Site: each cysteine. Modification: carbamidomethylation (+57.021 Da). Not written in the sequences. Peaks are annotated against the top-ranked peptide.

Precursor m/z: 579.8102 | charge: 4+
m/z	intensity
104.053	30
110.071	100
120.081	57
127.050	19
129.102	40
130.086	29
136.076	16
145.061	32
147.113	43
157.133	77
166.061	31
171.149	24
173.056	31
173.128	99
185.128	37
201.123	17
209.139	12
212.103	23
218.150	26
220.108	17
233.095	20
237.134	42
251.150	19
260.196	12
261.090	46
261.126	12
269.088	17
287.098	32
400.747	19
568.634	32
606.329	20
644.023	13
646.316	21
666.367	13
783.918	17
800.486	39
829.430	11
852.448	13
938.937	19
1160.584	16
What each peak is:
110.071,H immonium
157.133,int. IA-CO
261.090,int. EM
147.113,y1
129.102,y1-H2O
800.486,y8
185.128,int. IA
287.098,b3
145.061,a2
568.634,y15^3+
173.056,b2
104.053,M immonium
130.086,y1-NH3
218.150,y2
233.095,int. EM-CO
606.329,y16^3+
400.747,y8^2+
251.150,int. LH
201.123,y2-NH3
269.088,b3-H2O
783.918,y14^2+
644.023,y17^3+
852.448,y15^2+
Candidates, best first: {"DGNVLLHEMQIQHPTASLIAK with an M+1 precursor": "highly likely, 90%"}
Mods: none
Theoretical neutral mass: 2314.2104 Da
Explained intensity: 63%
Cleavages seen: 9 of 20

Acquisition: The sample analysed here came from Homo sapiens. Cleavage enzyme: trypsin. Precursor fragmentation: HCD.